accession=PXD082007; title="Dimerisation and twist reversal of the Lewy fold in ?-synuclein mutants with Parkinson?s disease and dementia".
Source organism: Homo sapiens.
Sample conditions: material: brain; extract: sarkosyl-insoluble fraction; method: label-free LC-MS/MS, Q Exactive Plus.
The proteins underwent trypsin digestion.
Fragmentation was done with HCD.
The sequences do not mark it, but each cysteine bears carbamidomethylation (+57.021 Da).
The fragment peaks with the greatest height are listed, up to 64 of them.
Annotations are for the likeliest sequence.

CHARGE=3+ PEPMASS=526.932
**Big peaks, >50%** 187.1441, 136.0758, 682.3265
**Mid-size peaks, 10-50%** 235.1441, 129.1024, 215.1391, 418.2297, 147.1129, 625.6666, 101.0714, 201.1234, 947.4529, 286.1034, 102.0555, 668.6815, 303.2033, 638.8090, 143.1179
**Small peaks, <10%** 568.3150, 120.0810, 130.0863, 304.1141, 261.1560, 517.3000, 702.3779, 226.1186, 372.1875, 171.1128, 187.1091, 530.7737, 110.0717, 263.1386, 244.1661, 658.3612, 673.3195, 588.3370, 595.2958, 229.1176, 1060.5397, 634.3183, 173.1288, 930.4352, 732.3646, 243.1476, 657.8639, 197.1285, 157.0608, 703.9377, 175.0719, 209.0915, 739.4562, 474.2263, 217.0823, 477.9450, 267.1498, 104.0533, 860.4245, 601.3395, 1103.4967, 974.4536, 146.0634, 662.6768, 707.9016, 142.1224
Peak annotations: 102.0555 imm(E), 104.0533 imm(M), 120.0810 imm(F), 129.1024 y1-H2O, 130.0863 y1-NH3, 147.1129 y1, 201.1234 y2-NH3, 243.1476 b2-H2O, 261.1560 b2, 372.1875 b3-H2O, 474.2263 y9(2+), 595.2958 y11(2+), 860.4245 y8, 930.4352 b8-NH3, 947.4529 b8
Sequence: LFQ[Deamidated]KNSPMEDLGAK
Est. probability: 0.30
Other contenders: LFQKN[Deamidated]SPMEDLGAK - 0.30
The peaks do not settle the modification site.